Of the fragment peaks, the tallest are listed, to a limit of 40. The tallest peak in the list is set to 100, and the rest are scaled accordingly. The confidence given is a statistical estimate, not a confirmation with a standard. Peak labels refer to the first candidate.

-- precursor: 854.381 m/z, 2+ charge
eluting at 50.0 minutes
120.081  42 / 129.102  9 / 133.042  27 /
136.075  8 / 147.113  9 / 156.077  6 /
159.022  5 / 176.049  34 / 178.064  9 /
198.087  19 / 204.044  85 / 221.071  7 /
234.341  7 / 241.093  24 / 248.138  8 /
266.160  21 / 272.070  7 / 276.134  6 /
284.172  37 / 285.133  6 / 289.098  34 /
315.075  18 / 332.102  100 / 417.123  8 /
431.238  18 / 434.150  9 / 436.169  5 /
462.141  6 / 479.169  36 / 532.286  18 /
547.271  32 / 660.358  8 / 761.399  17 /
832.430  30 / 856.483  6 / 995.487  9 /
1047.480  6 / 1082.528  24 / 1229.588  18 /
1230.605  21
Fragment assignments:
mz,ion
147.113,y1+ +K
284.172,y2+ +H
431.238,y3+ +F
532.286,y4+ +T
761.399,y6+ +TQ
832.430,y7+ +A
995.487,y8+ +Y
1082.528,y9+ +S
1229.588,y10+ +F
204.044,b1+ +(+43.01)-C(+57.02)
332.102,b2+ +Q
479.169,b3+ +F
129.102,y1-H2O+
266.160,y2-H2O+
315.075,b2-NH3+
462.141,b3-NH3+
176.049,a1+
248.138,internal QF-CO
276.134,internal QF
285.133,internal FH
120.081,F immonium
133.042,C(cam) immonium
136.075,Y immonium
Suggested sequence: (+43.01)-C(+57.02)QFFSYATQTFHK
Posterior probability: 99%
PTMs: carbamylation on the N-terminus and carbamidomethylation on C1; Elemental formula: C78H106N20O22S; Monoisotopic mass: 1706.7511 Da; Share of listed intensity explained: 73%; Backbone bonds with an ion: 11 of 12; From protein: Plasma kallikrein (KLKB1, P03952); Taxon: Homo sapiens

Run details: Sample from Homo sapiens. Sample conditions: material: lung tissue; clinical group: lung squamous cell carcinoma tumor; method: label-free LC-MS/MS, Q Exactive, basic reversed-phase fractionation; fraction: bRPLC fraction 10. enzyme=trypsin. Dissociation method: HCD.